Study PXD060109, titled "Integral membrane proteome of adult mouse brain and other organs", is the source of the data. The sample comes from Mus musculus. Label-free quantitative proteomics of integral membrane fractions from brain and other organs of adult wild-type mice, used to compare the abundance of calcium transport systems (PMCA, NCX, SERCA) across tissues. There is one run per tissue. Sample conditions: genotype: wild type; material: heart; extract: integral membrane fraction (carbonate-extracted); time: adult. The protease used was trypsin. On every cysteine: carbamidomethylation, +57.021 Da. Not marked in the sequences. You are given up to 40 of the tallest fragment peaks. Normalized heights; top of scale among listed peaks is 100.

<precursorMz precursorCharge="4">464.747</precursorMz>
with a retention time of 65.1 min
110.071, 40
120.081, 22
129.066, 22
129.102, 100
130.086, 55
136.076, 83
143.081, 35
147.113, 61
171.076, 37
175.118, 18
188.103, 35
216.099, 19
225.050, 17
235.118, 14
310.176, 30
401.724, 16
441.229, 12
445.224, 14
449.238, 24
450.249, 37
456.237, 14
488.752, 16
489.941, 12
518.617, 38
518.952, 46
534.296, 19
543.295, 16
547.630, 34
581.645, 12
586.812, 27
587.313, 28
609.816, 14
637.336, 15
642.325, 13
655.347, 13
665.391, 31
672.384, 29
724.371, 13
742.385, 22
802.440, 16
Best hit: NTSSNRPLSPHLT[Formyl]IYK
Probability: 0.40
Other contenders: none close
Observed mass: 1854.959 Da
Annotated peaks: [(110.071, "H immonium"), (129.102, "y1-H2O"), (130.086, "y1-NH3"), (136.076, "Y immonium"), (147.113, "y1"), (188.103, "a2"), (216.099, "b2"), (235.118, "internal-PH"), (310.176, "y2"), (401.724, "y6++"), (450.249, "y7++"), (518.617, "y13+++"), (518.952, "y13+++ iso1"), (534.296, "y4-H2O"), (547.630, "y14+++"), (665.391, "y5"), (802.440, "y6")]